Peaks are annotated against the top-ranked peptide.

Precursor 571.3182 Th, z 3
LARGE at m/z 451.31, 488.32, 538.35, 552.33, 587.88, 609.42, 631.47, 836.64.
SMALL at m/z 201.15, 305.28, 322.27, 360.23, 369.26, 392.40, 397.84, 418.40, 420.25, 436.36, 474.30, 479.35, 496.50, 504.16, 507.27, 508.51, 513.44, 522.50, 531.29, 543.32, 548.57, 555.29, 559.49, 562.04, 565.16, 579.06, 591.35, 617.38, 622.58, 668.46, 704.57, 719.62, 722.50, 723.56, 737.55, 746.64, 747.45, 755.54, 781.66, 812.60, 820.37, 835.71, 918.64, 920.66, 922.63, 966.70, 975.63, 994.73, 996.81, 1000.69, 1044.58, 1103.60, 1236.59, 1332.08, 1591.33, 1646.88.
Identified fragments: 451.31 y1 | 538.35 y2 | 609.42 y3 | 305.28 y3++ | 737.55 y4 | 369.26 y4++ | 1044.58 y7 | 392.40 b1 | 555.29 b2 | 668.46 b3 | 755.54 b4 | 812.60 b5 | 975.63 b6 | 488.32 b6++ | 1103.60 b7 | 552.33 b7++ | 587.88 b8++ | 631.47 b9++ | 591.35 y3-H2O | 719.62 y4-H2O | 397.84 b5-H2O++ | 543.32 b7-H2O++ | 622.58 b9-H2O++
Peptide candidates: {"[iTRAQ8plex]-SYISGYQASK[iTRAQ8plex]": "99%"}
Precursor error: -4.3 ppm; Share of listed intensity explained: 61%; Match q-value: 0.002

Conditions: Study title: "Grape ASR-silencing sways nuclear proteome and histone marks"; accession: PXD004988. Source organism: Vitis vinifera. The study examines how RNAi knockdown of the grape ASR gene VvMSA affects the nuclear proteome of embryogenic cells. Nuclear proteins from wild-type and VvMSA-RNAi cells, four biological replicates each, were split into three sequential extraction fractions. Each fraction set was compared by iTRAQ 8-plex after SCX peptide fractionation. Conditions of this sample: strain: 41B embryogenic cell line; material: nuclei of embryogenic suspension cells; medium: half-strength MS medium with glycerol, maltose and naphthoxyacetic acid; extract: NaCl fraction (nucleosolic proteins); itraq mix: wild type (4 channels) and VvMSA-RNAi (4 channels). Proteolysis was carried out with trypsin. Mass spectrometer used: LTQ Orbitrap Velos. Fragment masses are of low resolution, good to about 0.5 m/z.